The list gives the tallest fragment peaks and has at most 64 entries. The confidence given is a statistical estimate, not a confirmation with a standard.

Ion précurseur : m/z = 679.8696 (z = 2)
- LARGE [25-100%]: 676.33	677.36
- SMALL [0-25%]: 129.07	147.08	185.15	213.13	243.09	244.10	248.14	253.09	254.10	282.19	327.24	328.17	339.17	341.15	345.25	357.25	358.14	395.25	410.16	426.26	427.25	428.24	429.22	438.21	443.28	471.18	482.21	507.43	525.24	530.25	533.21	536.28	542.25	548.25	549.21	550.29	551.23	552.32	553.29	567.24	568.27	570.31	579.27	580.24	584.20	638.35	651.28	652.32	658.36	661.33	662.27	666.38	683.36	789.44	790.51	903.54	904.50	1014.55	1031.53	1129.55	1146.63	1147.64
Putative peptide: VLDQNIPPSFTK
Posterior probability: 0.99
Modified residues: none | Formula: C62H99N15O19 | Calculated mass: 1357.7242 Da | Share of listed intensity explained: 63% | Backbone bonds with an ion: 10 of 11 | Source protein: Titin (TTN, Q8WZ42) | Protein positions: 6157-6168
Annotation: 147.08 -> y1, 248.14 -> y2, 395.25 -> y3, 482.21 -> y4, 579.27 -> y5, 676.33 -> y6, 789.44 -> y7, 903.54 -> y8, 1031.53 -> y9, 1146.63 -> y10, 213.13 -> b2, 328.17 -> b3, 570.31 -> b5, 683.36 -> b6, 129.07 -> y1-H2O, 658.36 -> y6-H2O, 1014.55 -> y9-NH3, 1129.55 -> y10-NH3, 438.21 -> b4-H2O, 553.29 -> b5-NH3, 666.38 -> b6-NH3, 185.15 -> a2, 542.25 -> a5, 580.24 -> y5 M+1, 677.36 -> y6 M+1, 790.51 -> y7 M+1, 904.50 -> y8 M+1, 1147.64 -> y10 M+1

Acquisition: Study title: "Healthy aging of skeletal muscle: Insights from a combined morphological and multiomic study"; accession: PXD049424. Source organism: Homo sapiens. Conditions of this sample: material: skeletal muscle biopsy; clinical group: healthy (no neuromuscular disorder); extract: whole tissue protein lysate, tryptic digest. Digestion was done with trypsin. Tandem mass spectra were obtained on Orbitrap Fusion Lumos by means of HCD fragmentation. Fragment m/z values are accurate only to about 0.5.